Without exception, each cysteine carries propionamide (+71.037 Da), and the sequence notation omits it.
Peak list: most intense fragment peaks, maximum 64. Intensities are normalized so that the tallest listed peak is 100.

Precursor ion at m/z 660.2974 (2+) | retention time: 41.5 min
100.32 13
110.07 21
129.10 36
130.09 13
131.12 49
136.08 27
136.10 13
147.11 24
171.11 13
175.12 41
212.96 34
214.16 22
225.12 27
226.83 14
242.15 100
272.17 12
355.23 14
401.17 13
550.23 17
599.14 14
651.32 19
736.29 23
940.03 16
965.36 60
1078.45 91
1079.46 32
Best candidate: LQLGGDADMEDR
ID confidence: very likely
Alternative assignments: none close
Formula: C52H86N16O22S
Calculated monoisotopic mass: 1318.5823 Da
Share of listed intensity explained: 54%
Bonds covered: 5 of 11
Protein: LanC-like protein 2 (LANCL2, A0AAF6DMH4)
Stretches of unproven order: L1-Q2, G4-D6, A7-D8, M9-D11
Fragment assignments: b2 (242.15), y10 (1078.45), y9 (965.36), y1 (175.12), b2-NH3 (225.12), y6 (736.29), a2 (214.16), y4 (550.23), b3 (355.23), internal LG (171.11)

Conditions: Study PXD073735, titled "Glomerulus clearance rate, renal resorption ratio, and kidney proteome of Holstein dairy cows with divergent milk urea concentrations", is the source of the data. Derived from Bos taurus. Conditions of this sample: strain: German Holstein; material: kidney cortex and medulla; medium: total mixed ration, 15% crude protein. The proteins had been digested by trypsin. Instrument of acquisition: Q Exactive HF.